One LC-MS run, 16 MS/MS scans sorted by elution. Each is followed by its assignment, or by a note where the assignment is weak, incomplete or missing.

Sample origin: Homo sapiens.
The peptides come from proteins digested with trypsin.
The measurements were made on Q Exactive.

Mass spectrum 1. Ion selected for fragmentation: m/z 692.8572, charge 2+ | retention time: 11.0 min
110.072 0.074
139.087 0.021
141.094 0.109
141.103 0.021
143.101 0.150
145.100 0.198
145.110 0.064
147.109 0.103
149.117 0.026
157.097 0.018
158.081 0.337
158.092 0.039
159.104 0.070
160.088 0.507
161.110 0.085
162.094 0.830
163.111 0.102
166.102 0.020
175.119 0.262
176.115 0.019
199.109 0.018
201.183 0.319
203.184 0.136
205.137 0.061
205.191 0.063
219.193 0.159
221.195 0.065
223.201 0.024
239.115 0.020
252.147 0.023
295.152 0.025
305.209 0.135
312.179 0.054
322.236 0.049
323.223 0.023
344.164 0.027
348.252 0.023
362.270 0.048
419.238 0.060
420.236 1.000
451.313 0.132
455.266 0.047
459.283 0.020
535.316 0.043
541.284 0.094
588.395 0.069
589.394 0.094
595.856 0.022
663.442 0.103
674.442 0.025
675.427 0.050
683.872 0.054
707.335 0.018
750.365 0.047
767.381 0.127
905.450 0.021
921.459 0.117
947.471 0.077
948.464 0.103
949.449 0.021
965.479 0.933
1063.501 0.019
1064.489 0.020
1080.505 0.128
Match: (+304.21)-DPTPEQTHR, 70%
Precursor neutral mass: 1383.700 Da
Marked peaks: 175.119 y1 | 312.179 y2 | 541.284 y4 | 767.381 y6 | 965.479 y8 | 420.236 b1 | 158.092 y1-NH3 | 295.152 y2-NH3 | 947.471 y8-H2O | 110.072 Imm-H

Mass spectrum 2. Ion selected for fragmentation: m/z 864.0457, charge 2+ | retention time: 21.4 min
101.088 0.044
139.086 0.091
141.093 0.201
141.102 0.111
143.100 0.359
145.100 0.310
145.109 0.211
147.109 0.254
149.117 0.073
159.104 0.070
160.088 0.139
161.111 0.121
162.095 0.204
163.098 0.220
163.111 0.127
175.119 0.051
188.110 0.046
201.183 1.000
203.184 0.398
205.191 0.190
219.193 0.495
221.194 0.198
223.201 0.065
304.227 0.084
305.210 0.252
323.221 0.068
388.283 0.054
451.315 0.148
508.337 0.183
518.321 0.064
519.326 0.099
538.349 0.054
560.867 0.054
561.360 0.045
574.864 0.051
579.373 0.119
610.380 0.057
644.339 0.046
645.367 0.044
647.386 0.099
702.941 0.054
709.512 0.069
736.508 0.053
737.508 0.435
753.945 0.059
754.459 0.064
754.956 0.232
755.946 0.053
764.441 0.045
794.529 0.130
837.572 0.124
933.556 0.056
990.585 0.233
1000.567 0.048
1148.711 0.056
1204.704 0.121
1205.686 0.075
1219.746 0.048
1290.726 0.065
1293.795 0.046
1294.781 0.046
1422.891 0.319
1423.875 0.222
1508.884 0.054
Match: unassigned
Precursor neutral mass: 1726.077 Da

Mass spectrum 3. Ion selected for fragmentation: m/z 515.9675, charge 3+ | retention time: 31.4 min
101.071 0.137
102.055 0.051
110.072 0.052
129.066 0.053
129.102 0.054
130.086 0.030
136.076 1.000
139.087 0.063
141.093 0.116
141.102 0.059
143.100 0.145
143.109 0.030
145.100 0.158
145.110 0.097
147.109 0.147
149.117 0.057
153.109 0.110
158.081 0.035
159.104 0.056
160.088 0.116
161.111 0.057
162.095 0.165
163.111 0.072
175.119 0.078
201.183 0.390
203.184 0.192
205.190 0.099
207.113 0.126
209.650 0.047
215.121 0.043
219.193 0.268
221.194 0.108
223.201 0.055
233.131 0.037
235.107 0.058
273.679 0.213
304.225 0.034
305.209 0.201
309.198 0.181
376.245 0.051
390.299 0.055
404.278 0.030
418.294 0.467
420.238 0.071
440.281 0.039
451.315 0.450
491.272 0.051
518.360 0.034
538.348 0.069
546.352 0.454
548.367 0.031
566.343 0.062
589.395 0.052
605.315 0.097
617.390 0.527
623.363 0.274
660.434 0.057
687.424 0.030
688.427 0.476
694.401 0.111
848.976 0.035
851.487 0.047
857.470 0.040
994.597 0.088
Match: (+304.21)-LQAAYAGDK(+304.21) isolated at M+1, 90%
Modifications: an iTRAQ 8-plex tag on the N-terminus and an iTRAQ 8-plex tag on K9; Calculated monoisotopic mass: 1543.8820 Da; Bond coverage: 8 of 8; Precursor neutral mass: 1544.881 Da (M+1 peak)
Marked peaks: 451.315 y1 | 566.343 y2 | 623.363 y3 | 694.401 y4 | 857.470 y5 | 418.294 b1 | 546.352 b2 | 617.390 b3 | 688.427 b4 | 851.487 b5 | 491.272 y7-H2O 2+ | 390.299 a1 | 518.360 a2 | 589.395 a3 | 660.434 a4 | 129.066 int(AG) | 207.113 int(AY-CO) | 235.107 int(AY) | 101.071 Imm-Q | 136.076 Imm-Y | 305.209 tag ion

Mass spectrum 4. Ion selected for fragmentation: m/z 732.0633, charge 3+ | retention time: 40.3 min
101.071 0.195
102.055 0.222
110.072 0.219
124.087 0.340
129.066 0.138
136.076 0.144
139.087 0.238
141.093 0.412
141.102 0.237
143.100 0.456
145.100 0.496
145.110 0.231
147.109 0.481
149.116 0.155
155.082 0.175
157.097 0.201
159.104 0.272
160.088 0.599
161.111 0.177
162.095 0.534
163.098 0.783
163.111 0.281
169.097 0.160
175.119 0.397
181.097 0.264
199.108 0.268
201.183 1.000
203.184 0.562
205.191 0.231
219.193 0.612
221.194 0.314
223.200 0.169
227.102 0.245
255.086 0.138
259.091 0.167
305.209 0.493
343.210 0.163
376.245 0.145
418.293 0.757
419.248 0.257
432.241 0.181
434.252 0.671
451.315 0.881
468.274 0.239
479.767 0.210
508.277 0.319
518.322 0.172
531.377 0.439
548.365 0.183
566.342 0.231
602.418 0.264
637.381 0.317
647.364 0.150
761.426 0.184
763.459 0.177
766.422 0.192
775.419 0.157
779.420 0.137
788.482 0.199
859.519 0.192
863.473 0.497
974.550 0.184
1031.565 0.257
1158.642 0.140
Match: unknown
Precursor neutral mass: 2193.168 Da

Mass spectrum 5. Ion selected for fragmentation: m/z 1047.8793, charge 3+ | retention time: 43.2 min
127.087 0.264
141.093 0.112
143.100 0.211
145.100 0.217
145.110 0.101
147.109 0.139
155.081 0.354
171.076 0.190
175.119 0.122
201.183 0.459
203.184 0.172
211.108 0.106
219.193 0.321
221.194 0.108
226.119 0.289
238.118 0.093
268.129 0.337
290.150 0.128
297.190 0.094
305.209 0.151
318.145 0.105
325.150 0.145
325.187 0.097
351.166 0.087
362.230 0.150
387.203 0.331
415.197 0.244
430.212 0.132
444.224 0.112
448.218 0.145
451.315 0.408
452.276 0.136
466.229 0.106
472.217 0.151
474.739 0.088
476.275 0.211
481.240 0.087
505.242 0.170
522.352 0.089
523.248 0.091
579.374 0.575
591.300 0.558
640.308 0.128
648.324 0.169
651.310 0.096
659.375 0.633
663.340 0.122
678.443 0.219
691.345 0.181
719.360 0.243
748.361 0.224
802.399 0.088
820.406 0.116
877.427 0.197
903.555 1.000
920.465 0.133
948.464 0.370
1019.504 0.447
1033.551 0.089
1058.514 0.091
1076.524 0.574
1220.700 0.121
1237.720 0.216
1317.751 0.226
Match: unidentified
Precursor neutral mass: 3140.616 Da

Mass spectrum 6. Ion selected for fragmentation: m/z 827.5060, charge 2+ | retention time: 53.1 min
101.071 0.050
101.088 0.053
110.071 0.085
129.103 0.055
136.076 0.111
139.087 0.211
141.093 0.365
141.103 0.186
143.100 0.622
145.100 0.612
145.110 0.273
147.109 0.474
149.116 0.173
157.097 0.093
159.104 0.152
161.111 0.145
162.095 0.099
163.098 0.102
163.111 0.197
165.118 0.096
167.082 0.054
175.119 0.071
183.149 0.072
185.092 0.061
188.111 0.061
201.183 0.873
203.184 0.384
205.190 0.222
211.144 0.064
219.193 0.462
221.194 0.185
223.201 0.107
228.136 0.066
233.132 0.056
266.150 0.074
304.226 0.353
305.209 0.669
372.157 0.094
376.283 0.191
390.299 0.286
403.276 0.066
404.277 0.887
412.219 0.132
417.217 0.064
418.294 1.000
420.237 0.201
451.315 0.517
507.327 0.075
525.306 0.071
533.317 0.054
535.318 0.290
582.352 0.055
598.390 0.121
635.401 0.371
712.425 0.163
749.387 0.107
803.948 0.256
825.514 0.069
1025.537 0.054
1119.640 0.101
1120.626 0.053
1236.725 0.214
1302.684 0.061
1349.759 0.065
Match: (+304.21)-IPSVQINFK(+304.21), 65%
Precursor neutral mass: 1652.997 Da
Marked peaks: 451.315 y1 | 598.390 y2 | 712.425 y3 | 825.514 y4 | 1236.725 y8 | 418.294 b1 | 390.299 a1 | 101.071 Imm-Q

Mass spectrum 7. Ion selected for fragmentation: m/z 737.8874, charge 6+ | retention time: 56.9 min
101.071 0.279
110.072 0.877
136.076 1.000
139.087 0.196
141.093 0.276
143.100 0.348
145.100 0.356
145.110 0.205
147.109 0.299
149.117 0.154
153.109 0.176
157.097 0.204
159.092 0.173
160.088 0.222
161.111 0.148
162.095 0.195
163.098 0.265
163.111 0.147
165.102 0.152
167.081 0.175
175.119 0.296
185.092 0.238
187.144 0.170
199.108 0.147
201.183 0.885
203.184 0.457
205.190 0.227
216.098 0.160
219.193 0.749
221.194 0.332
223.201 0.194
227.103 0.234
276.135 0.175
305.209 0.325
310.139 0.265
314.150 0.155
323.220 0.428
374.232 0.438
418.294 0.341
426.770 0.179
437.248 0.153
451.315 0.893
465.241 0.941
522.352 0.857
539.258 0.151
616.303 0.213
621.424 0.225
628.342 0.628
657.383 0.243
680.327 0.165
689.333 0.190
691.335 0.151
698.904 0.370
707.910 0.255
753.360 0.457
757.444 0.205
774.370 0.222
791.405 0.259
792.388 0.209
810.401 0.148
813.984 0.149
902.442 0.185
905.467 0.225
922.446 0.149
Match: none found
Precursor neutral mass: 4421.281 Da

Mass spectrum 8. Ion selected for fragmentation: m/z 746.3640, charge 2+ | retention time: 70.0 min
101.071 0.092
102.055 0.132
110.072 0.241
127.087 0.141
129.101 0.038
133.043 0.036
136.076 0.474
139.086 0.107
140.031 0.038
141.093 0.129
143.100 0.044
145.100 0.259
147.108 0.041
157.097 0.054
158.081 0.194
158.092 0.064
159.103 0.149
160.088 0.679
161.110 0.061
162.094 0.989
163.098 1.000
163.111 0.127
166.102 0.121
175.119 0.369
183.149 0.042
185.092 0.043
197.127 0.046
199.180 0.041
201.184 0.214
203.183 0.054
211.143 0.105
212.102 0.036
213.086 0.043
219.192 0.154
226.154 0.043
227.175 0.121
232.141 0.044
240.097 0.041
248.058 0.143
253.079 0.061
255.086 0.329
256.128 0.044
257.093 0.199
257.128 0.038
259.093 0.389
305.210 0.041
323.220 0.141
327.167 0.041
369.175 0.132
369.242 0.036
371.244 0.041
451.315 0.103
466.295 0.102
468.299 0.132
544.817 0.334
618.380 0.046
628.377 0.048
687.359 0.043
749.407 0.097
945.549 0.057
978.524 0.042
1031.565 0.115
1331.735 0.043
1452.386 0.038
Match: none found
Precursor neutral mass: 1490.713 Da

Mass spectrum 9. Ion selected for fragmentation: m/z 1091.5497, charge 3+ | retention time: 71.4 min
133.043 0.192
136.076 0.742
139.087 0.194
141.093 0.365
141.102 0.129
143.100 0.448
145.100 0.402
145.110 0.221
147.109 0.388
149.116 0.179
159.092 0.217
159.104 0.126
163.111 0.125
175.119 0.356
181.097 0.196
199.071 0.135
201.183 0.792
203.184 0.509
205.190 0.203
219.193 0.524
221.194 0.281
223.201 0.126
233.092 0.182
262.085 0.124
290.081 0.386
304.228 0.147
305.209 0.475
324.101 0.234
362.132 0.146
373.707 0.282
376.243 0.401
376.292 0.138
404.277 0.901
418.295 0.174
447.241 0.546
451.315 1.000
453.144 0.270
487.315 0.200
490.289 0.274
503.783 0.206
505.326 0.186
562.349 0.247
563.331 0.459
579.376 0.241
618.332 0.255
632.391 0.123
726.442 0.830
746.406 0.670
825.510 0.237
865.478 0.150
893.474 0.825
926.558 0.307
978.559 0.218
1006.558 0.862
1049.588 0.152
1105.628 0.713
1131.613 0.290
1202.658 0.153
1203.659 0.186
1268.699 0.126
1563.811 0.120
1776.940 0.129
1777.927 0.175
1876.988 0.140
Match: unidentified
Precursor neutral mass: 3271.627 Da

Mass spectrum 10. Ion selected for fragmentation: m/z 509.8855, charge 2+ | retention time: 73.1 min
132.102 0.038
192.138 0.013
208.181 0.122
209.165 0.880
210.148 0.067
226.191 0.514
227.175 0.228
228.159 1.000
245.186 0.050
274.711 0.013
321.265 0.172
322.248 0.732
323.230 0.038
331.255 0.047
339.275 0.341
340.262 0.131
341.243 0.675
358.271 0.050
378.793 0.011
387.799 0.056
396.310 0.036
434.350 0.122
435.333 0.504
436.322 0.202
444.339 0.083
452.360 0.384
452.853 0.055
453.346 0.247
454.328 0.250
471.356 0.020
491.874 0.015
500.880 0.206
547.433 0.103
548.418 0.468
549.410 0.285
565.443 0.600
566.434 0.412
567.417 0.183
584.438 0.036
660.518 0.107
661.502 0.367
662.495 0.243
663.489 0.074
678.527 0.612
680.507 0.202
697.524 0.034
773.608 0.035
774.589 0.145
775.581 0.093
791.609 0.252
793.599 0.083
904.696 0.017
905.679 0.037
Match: unassigned
Precursor neutral mass: 1017.756 Da

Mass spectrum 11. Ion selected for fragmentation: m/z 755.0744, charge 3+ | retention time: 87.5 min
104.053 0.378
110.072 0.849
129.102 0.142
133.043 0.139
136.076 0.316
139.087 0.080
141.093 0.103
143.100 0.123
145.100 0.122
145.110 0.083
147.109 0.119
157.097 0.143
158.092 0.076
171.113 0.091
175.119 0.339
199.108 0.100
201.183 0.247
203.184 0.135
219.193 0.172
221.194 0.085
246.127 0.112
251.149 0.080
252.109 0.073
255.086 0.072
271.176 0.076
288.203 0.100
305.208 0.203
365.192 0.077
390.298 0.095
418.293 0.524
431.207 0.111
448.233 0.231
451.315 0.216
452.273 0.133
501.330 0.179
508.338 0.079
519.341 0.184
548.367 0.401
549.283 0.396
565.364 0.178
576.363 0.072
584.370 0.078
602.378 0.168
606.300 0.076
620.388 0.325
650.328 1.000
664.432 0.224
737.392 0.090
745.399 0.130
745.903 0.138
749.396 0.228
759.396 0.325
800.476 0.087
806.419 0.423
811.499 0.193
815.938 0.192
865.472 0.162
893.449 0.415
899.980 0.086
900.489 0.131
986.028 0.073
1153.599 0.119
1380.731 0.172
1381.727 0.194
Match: (+304.21)-FLVFVANFDENDPK(+304.21), 60%
Precursor neutral mass: 2262.201 Da
Marked peaks: 451.315 y1 | 548.367 y2 | 452.273 b1 | 565.364 b2 | 664.432 b3 | 811.499 b4 | 749.396 parent-NH3 3+ | 305.208 tag ion

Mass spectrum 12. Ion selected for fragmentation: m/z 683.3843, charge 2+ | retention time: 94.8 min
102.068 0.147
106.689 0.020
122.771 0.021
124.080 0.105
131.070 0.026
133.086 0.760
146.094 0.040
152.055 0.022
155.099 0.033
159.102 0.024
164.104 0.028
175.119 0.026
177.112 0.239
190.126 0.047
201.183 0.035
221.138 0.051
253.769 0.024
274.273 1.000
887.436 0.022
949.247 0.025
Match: no confident match
Precursor neutral mass: 1364.754 Da

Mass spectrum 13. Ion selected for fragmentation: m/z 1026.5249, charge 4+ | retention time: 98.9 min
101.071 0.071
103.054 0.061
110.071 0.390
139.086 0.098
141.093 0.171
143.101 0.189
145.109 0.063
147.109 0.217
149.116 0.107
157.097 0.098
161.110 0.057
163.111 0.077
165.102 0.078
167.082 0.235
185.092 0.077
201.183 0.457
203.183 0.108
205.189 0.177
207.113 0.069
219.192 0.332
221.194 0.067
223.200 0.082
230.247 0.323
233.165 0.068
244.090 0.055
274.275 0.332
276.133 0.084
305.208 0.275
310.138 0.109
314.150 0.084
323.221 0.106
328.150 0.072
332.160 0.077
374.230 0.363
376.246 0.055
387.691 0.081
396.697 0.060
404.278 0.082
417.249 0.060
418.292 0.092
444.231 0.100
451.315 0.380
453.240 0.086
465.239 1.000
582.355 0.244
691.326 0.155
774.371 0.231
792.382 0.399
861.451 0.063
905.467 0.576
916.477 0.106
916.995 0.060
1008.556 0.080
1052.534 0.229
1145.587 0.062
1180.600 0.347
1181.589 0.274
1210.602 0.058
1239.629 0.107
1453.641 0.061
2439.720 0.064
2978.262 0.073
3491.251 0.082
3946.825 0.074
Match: no reliable match
Precursor neutral mass: 4102.070 Da

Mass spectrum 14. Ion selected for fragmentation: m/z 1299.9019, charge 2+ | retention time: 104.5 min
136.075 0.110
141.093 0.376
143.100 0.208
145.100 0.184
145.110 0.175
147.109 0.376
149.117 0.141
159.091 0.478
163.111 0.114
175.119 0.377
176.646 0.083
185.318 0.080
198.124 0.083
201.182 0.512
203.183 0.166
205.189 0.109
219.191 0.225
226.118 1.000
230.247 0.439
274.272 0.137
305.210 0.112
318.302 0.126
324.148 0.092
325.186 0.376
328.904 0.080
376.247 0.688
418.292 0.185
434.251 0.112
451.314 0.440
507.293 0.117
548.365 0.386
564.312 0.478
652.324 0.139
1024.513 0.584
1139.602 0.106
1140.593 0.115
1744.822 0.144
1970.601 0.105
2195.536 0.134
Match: unidentified
Precursor neutral mass: 2597.789 Da

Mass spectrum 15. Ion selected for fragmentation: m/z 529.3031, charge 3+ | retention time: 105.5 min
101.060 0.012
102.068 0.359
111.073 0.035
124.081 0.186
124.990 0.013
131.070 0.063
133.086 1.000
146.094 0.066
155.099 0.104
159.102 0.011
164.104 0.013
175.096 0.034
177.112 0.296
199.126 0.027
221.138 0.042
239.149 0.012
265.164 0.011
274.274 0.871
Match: no reliable match
Precursor neutral mass: 1584.887 Da

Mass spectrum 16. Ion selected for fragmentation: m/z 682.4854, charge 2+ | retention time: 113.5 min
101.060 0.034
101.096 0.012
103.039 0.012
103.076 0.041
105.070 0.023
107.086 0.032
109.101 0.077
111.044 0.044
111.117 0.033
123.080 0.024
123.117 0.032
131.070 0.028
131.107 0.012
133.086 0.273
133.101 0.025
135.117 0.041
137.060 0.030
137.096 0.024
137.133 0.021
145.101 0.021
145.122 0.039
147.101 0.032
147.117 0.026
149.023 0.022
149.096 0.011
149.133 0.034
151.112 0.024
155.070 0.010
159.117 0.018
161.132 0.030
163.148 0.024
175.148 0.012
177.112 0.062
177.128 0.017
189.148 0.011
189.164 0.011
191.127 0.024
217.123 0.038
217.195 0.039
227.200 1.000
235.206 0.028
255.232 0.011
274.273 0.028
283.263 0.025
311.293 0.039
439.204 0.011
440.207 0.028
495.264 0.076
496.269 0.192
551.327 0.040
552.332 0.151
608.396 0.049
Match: none found
Precursor neutral mass: 1362.956 Da